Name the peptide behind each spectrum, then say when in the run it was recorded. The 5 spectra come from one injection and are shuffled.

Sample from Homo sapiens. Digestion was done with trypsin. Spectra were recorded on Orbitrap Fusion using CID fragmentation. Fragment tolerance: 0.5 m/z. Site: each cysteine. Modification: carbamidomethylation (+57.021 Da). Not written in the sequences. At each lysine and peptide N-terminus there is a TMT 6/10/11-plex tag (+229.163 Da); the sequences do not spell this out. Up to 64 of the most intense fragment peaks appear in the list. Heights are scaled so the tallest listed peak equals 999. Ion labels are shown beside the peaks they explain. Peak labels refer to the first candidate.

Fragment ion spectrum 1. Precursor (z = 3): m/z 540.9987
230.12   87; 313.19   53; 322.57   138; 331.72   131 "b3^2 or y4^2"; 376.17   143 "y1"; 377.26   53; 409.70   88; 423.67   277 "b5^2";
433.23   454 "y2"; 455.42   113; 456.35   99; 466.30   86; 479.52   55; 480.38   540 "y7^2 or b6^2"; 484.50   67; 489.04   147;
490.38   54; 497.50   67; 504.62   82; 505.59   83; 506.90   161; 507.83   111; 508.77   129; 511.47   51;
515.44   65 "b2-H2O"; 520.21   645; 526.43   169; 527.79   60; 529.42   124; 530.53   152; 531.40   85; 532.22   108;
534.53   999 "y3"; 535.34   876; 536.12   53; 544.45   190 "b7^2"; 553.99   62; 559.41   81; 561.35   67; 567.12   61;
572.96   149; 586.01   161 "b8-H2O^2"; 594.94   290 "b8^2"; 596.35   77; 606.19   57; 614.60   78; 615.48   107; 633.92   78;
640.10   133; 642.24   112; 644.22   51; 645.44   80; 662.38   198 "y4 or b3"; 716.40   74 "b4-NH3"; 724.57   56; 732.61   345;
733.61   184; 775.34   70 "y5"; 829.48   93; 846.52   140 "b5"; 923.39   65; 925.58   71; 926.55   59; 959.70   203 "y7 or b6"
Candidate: RFEALLQTGK
Reliability: very strong
Other contenders: none in contention
RT: 90.4 min

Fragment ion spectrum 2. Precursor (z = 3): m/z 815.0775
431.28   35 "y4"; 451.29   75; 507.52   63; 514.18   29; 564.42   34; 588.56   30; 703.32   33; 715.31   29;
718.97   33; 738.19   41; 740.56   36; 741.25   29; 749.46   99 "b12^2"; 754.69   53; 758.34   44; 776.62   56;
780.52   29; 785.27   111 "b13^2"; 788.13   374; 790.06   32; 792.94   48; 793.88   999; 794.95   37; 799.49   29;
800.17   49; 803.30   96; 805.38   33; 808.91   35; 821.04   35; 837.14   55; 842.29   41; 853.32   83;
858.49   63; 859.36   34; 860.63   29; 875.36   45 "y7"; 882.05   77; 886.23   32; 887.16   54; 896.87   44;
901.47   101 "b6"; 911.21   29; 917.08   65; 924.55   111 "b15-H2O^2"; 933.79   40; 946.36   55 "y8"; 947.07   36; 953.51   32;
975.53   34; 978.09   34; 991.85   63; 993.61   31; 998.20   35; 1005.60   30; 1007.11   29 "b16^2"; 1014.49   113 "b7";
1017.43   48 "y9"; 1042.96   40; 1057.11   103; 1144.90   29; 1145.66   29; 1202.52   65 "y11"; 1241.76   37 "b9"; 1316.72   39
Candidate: CSPTLLLLNGQAACHM[Oxidation]AQGR
Reliability: very strong
Other contenders: none in contention
RT: 95.3 min

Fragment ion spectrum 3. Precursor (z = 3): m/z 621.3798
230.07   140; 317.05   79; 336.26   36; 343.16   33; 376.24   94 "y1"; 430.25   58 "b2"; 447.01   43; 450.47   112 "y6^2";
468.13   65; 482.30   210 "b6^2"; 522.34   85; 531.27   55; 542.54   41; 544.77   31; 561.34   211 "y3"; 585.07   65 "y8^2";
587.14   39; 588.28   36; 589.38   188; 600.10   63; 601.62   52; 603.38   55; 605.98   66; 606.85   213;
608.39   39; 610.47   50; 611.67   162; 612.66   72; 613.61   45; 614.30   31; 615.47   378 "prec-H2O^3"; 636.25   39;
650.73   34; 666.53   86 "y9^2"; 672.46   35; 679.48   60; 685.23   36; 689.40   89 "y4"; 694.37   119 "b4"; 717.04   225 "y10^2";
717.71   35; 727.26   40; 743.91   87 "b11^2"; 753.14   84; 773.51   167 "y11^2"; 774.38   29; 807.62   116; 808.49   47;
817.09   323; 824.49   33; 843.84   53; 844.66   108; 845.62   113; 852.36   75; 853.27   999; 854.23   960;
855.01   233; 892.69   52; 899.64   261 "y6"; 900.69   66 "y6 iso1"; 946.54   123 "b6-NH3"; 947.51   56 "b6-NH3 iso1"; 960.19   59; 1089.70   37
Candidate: SLTYLRPLQGQK
Reliability: very strong
Other contenders: none in contention
RT: 89.8 min

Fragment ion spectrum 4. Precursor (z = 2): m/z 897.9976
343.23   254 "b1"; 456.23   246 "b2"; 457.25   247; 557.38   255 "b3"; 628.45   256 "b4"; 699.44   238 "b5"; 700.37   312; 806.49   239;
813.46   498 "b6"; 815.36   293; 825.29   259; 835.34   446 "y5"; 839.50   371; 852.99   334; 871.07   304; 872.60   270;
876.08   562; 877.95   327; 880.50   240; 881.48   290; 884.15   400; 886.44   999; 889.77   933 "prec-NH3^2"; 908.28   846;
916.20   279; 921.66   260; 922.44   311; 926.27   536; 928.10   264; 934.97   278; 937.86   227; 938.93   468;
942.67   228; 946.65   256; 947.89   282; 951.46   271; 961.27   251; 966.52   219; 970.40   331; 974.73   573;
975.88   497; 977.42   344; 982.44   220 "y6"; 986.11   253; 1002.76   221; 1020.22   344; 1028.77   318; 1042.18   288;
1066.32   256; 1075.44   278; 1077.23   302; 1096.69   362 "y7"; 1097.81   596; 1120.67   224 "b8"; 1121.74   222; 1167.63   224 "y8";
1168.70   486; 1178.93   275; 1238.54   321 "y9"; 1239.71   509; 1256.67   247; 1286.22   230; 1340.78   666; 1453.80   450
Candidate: LITAANFCQNGK
Reliability: very strong
Other contenders: none in contention
RT: 104.8 min

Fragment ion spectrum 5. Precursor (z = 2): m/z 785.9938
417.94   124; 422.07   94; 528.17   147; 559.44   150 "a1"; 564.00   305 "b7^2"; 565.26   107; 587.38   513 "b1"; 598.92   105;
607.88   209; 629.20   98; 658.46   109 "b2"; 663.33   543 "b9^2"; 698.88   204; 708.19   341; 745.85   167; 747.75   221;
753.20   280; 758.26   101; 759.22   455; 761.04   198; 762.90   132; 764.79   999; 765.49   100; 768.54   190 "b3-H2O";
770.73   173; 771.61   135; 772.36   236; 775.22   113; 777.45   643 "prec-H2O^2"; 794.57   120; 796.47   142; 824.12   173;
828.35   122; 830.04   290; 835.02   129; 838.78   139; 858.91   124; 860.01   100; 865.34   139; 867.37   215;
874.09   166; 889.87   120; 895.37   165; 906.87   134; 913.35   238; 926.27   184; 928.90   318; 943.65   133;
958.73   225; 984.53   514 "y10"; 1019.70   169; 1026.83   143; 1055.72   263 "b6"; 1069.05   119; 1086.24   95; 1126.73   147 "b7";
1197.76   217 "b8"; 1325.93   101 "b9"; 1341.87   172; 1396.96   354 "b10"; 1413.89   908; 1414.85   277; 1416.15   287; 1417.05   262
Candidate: KAQGVLAAQAR
Reliability: very strong
Other contenders: none in contention
RT: 40.1 min